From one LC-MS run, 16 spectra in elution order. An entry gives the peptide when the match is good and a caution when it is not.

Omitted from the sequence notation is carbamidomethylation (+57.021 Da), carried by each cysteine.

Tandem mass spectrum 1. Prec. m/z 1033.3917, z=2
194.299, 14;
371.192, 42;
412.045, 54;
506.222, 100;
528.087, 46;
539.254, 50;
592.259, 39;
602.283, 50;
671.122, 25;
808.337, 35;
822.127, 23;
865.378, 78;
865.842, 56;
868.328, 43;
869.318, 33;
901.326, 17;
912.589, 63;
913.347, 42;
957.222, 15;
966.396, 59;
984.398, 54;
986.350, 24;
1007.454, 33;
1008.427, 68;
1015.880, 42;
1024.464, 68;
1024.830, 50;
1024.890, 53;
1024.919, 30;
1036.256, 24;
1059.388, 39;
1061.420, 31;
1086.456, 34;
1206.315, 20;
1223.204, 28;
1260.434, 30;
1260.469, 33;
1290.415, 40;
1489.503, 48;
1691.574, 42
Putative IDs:
#1 EIQSGSSS[+79.9663]SDAEESSEDNK | outside chance
#2 EIQSGSS[+79.9663]SSDAEESSEDNK | outside chance
#3 EIQSGSSSS[+79.9663]DAEESSEDNK | outside chance
#4 EIQSGS[+79.9663]SSSDAEESSEDNK | outside chance
Assigned peaks (top candidate):
592.26 → y5
808.34 → y7 +ES
1008.43 → y9 +AE
371.19 → b3 +EIQ
602.28 → b6 +SGS
984.40 → precursor-H3PO4^2+
1024.89 → precursor-NH3^2+

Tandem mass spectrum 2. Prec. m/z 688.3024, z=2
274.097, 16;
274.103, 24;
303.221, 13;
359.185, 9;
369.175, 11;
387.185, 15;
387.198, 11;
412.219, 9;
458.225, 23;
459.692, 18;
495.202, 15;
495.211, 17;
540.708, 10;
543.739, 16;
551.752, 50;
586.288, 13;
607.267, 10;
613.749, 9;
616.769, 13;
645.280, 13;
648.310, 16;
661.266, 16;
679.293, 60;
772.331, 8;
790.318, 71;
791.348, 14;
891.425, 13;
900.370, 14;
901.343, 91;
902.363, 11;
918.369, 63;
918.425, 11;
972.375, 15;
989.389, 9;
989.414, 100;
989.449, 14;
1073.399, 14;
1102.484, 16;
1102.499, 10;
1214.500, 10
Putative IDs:
#1 SGELAQEY[+79.9663]DKR | secure
Formula: C54H87N16O24P | Calculated monoisotopic mass: 1374.5817 Da | Precursor error: +6.2 ppm | Cleavages seen: 6 of 10
Assigned peaks:
661.27 → y4
790.32 → y5 +E
918.37 → y6 +Q
459.69 → y6^2+
989.41 → y7 +A
495.21 → y7^2+
1102.50 → y8 +L
551.75 → y8^2+
274.10 → b3 +SGE
387.19 → b4 +L
458.23 → b5 +A
586.29 → b6 +Q
1073.40 → b9 +EY[+79.9663]D
900.37 → y6-H2O
901.34 → y6-NH3
972.38 → y7-NH3
1214.50 → y9-NH3
607.27 → y9-H2O^2+
369.18 → b4-H2O
679.29 → precursor-H2O^2+

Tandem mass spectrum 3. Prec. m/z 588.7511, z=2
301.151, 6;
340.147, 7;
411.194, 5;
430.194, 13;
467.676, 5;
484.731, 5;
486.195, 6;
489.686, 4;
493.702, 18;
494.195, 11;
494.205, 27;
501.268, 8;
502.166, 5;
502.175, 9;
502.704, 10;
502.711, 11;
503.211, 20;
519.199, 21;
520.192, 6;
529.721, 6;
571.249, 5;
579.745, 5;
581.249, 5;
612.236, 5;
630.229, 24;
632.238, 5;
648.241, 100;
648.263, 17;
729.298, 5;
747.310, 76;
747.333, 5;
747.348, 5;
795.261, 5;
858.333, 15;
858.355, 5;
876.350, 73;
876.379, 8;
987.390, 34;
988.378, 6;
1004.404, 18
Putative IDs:
#1 TAQEVETY[+79.9663]R | secure
Formula: C46H74N13O21P | Calculated monoisotopic mass: 1175.4860 Da | Precursor error: +1.4 ppm | Cleavages seen: 5 of 8
Assigned peaks:
519.20 → y3 +TY[+79.9663]R
648.24 → y4 +E
747.31 → y5 +V
876.35 → y6 +E
1004.40 → y7 +Q
502.71 → y7^2+
301.15 → b3 +TAQ
430.19 → b4 +E
502.17 → y3-NH3
630.23 → y4-H2O
729.30 → y5-H2O
858.33 → y6-H2O
987.39 → y7-NH3
493.70 → y7-H2O^2+
494.20 → y7-NH3^2+
529.72 → y8-NH3^2+
579.75 → precursor-H2O^2+

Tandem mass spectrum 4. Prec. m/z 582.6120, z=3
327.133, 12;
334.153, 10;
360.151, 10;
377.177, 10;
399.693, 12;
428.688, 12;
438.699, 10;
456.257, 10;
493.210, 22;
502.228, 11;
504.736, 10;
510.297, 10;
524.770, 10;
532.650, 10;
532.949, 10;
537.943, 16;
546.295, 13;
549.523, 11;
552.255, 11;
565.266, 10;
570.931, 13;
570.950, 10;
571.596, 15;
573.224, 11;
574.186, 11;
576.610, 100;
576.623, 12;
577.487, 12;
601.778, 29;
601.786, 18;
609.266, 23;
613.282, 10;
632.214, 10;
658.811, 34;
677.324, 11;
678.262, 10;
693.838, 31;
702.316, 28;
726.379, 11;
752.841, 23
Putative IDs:
#1 QLTSNTVQQHPST[+79.9663]PK | uncertain
#2 QLTSNTVQQHPS[+79.9663]TPK | outside chance
Assigned peaks (top candidate):
609.27 → y5
601.78 → y10^2+
658.81 → y11^2+ +N
702.32 → y12^2+ +S
752.84 → y13^2+ +T
502.23 → y13^3+
428.69 → y7-H2O^2+
493.21 → y8-NH3^2+
726.38 → b7-H2O
576.61 → precursor-H2O^3+

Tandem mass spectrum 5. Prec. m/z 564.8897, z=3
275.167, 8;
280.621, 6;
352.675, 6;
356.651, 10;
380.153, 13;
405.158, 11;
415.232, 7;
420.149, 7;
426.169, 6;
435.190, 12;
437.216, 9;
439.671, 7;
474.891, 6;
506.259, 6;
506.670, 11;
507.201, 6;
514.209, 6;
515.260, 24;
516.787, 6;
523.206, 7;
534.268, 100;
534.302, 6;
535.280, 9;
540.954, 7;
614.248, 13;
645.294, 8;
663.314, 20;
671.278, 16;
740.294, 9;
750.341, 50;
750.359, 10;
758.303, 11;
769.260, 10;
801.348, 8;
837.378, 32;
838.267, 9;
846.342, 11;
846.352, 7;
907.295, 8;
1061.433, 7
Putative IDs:
#1 ERS[+79.9663]DSGGSSSEPFDR | uncertain
#2 ERSDS[+79.9663]GGSSSEPFDR | uncertain
Assigned peaks (top candidate):
437.22 → y3 +FDR
534.27 → y4 +P
663.31 → y5 +E
750.34 → y6 +S
837.38 → y7 +S
769.26 → b7
645.29 → y5-H2O
614.25 → b6-H3PO4
671.28 → b7-H3PO4
758.30 → b8-H3PO4
838.27 → b8-H2O
506.67 → b10-H2O^2+
1061.43 → b11-H3PO4

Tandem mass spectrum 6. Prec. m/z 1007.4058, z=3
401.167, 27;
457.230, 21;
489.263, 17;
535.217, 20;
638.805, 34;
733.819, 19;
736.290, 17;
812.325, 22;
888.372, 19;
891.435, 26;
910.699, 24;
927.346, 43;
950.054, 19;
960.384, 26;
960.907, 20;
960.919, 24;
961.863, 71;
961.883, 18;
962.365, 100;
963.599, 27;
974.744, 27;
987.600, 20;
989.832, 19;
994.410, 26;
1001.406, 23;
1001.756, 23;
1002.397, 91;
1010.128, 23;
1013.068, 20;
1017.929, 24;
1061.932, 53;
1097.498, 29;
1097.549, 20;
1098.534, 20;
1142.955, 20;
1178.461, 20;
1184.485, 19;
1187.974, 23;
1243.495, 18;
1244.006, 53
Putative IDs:
#1 SSTQMNSYSDSGY[+79.9663]QEAGSFHNSQNVSK | outside chance
#2 SSTQMNSYSDSGYQEAGSFHNS[+79.9663]QNVSK | outside chance
#3 SSTQMNSYSDSGYQEAGSFHNSQNVS[+79.9663]K | outside chance
#4 SSTQMNSYSDSGYQEAGS[+79.9663]FHNSQNVSK | outside chance
Assigned peaks (top candidate):
457.23 → y8^2+
888.37 → y15^2+
1142.96 → y20^2+
1243.50 → y22^2+ +NS
535.22 → b5
736.29 → b7 +NS
974.74 → precursor-H3PO4^3+
1001.41 → precursor-H2O^3+
1244.01 → y22^2+ isotope

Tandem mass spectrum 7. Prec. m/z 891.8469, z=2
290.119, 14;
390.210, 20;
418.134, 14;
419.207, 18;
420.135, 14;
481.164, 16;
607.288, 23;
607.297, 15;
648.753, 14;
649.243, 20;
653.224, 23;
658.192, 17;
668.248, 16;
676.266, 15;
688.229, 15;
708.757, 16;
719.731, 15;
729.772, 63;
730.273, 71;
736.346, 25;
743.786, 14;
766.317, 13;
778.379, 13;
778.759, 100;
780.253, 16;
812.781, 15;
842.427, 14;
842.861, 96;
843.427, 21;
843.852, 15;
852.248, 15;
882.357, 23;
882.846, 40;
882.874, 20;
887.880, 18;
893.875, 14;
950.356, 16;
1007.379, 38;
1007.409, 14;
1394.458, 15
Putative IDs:
#1 LLYGCAGS[+79.9663]DSECSAGR | probable
Formula: C67H108N21O30PS2 | Calculated monoisotopic mass: 1781.6750 Da | Precursor error: +2.4 ppm | Cleavages seen: 4 of 15
Assigned peaks:
390.21 → y4
766.32 → y7 +SEC
778.76 → y14^2+
607.29 → b5
950.36 → y9-H3PO4
1007.38 → y10-H3PO4
688.23 → y13-H2O^2+
729.77 → y14-H3PO4^2+
842.86 → precursor-H3PO4^2+
882.85 → precursor-H2O^2+
730.27 → y14-H3PO4^2+ isotope

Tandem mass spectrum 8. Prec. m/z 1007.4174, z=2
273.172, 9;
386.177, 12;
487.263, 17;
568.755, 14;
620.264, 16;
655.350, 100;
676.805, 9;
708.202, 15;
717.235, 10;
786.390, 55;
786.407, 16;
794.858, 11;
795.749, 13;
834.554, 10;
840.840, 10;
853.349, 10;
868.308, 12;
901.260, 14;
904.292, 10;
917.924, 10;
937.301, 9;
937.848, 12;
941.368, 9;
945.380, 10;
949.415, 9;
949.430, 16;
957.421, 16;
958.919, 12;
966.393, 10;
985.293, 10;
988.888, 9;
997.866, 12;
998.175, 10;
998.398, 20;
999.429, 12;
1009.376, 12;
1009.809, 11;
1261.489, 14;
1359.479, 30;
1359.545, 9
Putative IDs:
#1 NTSSDNS[+79.9663]DVEVMPAQSPR | outside chance
#2 NTSS[+79.9663]DNSDVEVMPAQSPR | outside chance
#3 NTS[+79.9663]SDNSDVEVMPAQSPR | outside chance
#4 NT[+79.9663]SSDNSDVEVMPAQSPR | outside chance
Assigned peaks (top candidate):
487.26 → y4
655.35 → y6 +PA
786.39 → y7 +M
901.26 → b8
1359.48 → b12
1261.49 → b12-H3PO4
998.40 → precursor-H2O^2+

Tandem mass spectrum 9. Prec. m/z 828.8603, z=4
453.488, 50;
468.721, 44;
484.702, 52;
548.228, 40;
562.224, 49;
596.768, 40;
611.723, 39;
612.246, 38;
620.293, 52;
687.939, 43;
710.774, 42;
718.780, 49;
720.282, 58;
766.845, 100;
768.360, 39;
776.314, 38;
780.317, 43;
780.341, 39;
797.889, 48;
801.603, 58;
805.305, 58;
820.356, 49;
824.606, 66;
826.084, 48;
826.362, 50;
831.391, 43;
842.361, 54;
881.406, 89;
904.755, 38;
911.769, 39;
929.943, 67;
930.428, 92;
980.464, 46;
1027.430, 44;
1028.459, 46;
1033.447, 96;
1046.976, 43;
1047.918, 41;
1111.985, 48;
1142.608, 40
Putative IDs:
#1 TNSDSALHQS[+79.9663]TMTPTQPESFSSGSQDVHQK | outside chance
#2 TNSDS[+79.9663]ALHQSTMTPTQPESFSSGSQDVHQK | outside chance
#3 TNS[+79.9663]DSALHQSTMTPTQPESFSSGSQDVHQK | outside chance
#4 T[+79.9663]NSDSALHQSTMTPTQPESFSSGSQDVHQK | outside chance
Assigned peaks (top candidate):
766.85 → y14^2+
881.41 → y16^2+ +TQ
929.94 → y17^2+ +P
620.29 → y17^3+
980.46 → y18^2+ +T
826.36 → b8
776.31 → b14^2+
468.72 → b9-H2O^2+
718.78 → b13-H2O^2+
824.61 → precursor-NH3^4+

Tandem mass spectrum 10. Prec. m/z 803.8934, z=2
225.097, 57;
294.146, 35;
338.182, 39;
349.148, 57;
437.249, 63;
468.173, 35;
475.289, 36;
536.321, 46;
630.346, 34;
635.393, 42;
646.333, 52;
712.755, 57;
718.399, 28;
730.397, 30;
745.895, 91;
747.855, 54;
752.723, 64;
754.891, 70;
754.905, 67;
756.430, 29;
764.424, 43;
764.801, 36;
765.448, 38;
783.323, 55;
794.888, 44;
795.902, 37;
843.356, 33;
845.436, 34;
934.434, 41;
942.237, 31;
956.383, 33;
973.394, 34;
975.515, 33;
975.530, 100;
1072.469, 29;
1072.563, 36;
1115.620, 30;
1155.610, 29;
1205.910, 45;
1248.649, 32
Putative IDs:
#1 ISHVVVEDT[+79.9663]VVSDK | uncertain
#2 ISHVVVEDTVVS[+79.9663]DK | uncertain
Assigned peaks (top candidate):
843.36 → y7
338.18 → b3 +ISH
437.25 → b4 +V
536.32 → b5 +V
635.39 → b6 +V
764.42 → b7 +E
630.35 → y6-H3PO4
1072.56 → y10-H3PO4
754.91 → precursor-H3PO4^2+
794.89 → precursor-H2O^2+

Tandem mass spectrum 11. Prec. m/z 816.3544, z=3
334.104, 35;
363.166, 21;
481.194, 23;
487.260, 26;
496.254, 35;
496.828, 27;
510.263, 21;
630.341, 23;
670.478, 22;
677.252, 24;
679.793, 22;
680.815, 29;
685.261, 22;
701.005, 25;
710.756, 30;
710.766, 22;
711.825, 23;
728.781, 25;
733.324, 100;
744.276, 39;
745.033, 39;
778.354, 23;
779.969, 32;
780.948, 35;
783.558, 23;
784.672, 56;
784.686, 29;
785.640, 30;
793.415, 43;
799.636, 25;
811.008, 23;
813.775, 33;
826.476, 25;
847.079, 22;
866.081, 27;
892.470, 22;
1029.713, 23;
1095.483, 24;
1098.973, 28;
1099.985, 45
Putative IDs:
#1 YSPTS[+79.9663]PKYS[+79.9663]PTSPTYSPTTPK | outside chance
#2 YSPTSPKY[+79.9663]S[+79.9663]PTSPTYSPTTPK | outside chance
#3 YSPTS[+79.9663]PKY[+79.9663]SPTSPTYSPTTPK | outside chance
#4 YSPTSPKYS[+79.9663]PTS[+79.9663]PTYSPTTPK | outside chance
Assigned peaks (top candidate):
630.34 → y6
793.42 → y7 +Y
496.25 → y9^2+ +PT
1098.97 → y19^2+
685.26 → b11^2+
728.78 → b12^2+ +S
487.26 → y9-H2O^2+
679.79 → b12-H3PO4^2+

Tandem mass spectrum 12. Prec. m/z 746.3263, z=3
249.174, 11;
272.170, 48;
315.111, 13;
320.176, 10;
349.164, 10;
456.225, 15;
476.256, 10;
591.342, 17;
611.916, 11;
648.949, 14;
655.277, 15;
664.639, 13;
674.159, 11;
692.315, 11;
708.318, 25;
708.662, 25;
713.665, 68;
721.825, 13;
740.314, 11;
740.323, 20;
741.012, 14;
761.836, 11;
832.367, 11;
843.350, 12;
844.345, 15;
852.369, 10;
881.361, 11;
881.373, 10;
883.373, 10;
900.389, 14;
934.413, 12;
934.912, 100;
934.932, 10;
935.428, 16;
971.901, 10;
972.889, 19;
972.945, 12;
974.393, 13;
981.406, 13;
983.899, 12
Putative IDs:
#1 YLQAHTQSVY[+79.9663]NYHLS[+79.9663]PR | favoured
#2 YLQAHTQS[+79.9663]VYNYHLS[+79.9663]PR | outside chance
#3 YLQAHTQSVYNY[+79.9663]HLS[+79.9663]PR | outside chance
Assigned peaks (top candidate):
272.17 → y2 +PR
852.37 → y6
881.36 → y13^2+
476.26 → b4
843.35 → b13^2+
591.34 → y5-H3PO4
832.37 → y13-H3PO4^2+
971.90 → y15-H2O^2+
349.16 → b6-NH3^2+
456.23 → b8-H2O^2+
934.41 → b15-H3PO4^2+
974.39 → b15-H2O^2+
713.67 → precursor-H3PO4^3+
740.32 → precursor-H2O^3+

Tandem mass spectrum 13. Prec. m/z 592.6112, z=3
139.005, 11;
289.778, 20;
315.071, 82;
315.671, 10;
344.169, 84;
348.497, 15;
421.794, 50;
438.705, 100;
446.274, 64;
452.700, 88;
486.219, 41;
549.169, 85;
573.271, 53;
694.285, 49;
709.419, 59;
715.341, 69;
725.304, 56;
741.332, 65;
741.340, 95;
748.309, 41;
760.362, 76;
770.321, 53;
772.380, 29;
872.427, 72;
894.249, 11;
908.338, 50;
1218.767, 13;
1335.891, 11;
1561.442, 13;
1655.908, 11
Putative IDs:
#1 AYHNSPAYLAY[+79.9663]INAK | uncertain
Assigned peaks:
872.43 → y7
486.22 → b4
741.33 → b7 +SPA
452.70 → b8^2+ +Y
344.17 → a3

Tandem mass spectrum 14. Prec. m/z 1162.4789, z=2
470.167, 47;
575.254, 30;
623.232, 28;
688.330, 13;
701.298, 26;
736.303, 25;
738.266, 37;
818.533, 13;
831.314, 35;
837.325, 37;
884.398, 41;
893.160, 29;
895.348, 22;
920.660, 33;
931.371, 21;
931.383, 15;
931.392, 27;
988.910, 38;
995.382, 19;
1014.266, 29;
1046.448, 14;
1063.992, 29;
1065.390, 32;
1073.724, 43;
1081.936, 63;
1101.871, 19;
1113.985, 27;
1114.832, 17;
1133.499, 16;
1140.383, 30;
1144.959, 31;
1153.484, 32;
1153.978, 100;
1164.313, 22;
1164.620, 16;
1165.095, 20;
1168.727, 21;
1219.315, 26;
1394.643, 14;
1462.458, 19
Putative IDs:
#1 YEGSGEDGGAAAQSLYIANHAY[+79.9663] | uncertain
Assigned peaks:
931.37 → y7
623.23 → b6
738.27 → b7 +D
1153.48 → precursor-H2O^2+
1153.98 → precursor-NH3^2+

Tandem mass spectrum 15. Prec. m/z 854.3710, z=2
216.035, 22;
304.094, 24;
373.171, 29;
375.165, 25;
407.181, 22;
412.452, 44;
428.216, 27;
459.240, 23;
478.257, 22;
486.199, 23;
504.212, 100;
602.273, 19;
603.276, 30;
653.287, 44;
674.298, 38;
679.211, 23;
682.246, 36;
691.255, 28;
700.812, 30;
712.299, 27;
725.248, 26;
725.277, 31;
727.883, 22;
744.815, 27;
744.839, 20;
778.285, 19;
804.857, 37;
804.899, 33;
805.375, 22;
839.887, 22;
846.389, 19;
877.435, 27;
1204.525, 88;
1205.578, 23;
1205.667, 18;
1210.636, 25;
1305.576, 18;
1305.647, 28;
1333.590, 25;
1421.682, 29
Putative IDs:
#1 MGDVTPEGTY[+79.9663]VSPFK | probable
Formula: C73H111N16O27PS | Calculated monoisotopic mass: 1706.7263 Da | Precursor error: +0.7 ppm | Cleavages seen: 4 of 14
Assigned peaks:
478.26 → y4
1204.53 → y10
1305.58 → y11 +T
653.29 → y11^2+
304.09 → b3 +MGD
504.21 → b5 +VT
486.20 → b5-H2O
712.30 → b7-H2O
805.38 → precursor-H3PO4^2+
373.17 → int. GDVT

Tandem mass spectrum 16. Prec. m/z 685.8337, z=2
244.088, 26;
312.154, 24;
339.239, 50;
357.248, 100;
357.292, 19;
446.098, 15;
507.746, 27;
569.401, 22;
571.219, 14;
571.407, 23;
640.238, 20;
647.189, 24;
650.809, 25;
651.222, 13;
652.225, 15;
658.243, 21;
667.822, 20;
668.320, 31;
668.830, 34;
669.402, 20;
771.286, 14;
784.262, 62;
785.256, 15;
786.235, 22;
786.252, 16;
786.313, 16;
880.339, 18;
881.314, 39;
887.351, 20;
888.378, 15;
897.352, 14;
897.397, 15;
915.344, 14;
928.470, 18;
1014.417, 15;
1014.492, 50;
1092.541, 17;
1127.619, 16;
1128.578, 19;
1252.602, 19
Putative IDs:
#1 ENLSY[+79.9663]DLVPLK | probable
Formula: C59H96N13O22P | Calculated monoisotopic mass: 1369.6530 Da | Precursor error: -0.1 ppm | Cleavages seen: 5 of 10
Assigned peaks:
357.25 → y3 +PLK
569.40 → y5 +LV
1014.49 → y8 +SY[+79.9663]D
507.75 → y8^2+
244.09 → b2 +EN
915.34 → b7
1014.42 → b8 +V
339.24 → y3-H2O
784.26 → b6-H2O
887.35 → a7

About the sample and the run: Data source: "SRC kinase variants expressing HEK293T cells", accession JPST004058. The sample was prepared from Homo sapiens. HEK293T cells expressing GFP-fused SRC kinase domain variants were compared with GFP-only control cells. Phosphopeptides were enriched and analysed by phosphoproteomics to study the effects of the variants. The sample: strain: HEK293T; material: cell lysate; extract: TiO2 phosphopeptide enrichment. The proteins had been digested by trypsin.